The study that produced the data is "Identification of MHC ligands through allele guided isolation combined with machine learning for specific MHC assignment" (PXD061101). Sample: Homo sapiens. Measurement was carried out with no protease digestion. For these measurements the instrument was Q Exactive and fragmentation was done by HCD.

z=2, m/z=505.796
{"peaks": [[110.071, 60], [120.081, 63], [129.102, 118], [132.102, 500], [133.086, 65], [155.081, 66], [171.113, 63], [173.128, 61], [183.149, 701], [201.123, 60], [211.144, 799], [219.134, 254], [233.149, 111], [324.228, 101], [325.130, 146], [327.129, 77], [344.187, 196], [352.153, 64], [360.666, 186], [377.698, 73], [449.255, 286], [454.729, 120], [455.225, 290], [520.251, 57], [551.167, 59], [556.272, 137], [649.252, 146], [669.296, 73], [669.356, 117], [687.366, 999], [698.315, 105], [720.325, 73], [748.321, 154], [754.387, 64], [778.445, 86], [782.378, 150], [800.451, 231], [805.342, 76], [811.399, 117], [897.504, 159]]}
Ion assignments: y1 at 132.102; a2 at 183.149; b2 at 211.144; y2 at 233.149; b3 at 324.228; int. PND at 327.129; y6^2+ at 344.187; y8^2+ at 449.255; int. PNDK at 455.225; int. PNDKT at 556.272; y6-H2O at 669.356; y6 at 687.366; b7 at 778.445; y7 at 800.451; y8 at 897.504
Peptide: LPLPNDKTL
P(correct): 0.99
Elemental formula: C46H79N11O14; Protein: U3 small nucleolar RNA-associated protein 4 homolog (UTP4, Q969X6); Location: 611-619; Neutral mass: 1009.577 Da; Order taken from the database: P4-K7